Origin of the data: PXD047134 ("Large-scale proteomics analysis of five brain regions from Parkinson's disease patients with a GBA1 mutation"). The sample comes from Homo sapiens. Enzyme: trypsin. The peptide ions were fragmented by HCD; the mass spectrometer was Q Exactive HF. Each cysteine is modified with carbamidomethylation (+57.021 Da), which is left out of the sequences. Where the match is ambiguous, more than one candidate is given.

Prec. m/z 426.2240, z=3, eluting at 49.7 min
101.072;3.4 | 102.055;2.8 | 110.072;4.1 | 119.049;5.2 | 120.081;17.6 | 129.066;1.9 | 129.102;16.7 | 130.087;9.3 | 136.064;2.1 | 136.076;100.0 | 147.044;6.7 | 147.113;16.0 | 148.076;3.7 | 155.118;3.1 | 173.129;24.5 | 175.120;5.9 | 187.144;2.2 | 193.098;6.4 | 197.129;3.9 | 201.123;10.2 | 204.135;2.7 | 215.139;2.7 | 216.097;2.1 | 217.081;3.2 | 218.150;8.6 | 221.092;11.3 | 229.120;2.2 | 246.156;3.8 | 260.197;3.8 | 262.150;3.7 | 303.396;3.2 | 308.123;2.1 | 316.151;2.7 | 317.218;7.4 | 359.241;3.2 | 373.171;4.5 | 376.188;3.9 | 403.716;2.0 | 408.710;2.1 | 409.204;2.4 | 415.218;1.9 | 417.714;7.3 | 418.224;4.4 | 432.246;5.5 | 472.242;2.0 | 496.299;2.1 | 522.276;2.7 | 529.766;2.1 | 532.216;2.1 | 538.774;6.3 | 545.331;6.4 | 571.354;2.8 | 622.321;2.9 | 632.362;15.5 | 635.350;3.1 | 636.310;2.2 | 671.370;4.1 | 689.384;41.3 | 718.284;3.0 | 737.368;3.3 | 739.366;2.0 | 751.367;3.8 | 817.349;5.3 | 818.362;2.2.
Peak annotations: 147.113: y1 +K, 260.197: y2 +I, 545.331: y5 +GEV, 538.774: y9^2+, 201.123: b2 +TV, 129.102: y1-H2O, 130.087: y1-NH3, 529.766: y9-H2O^2+, 173.129: a2, 102.055: imm E
Proposed peptides:
1. TVEMRDGEVIK (prob. 90%)
Share of listed intensity explained: 21%
Bonds covered: 4 of 10
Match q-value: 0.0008
Protein: Glial fibrillary acidic protein (GFAP, P14136)
Further peaks fit a co-eluting peptide: YGSLDVAK (2+, m/z 426.73): 218.150: y2, 221.092: b2, 308.123: b3, 317.218: y3, 432.246: y4, 632.362: y6, 689.384: y7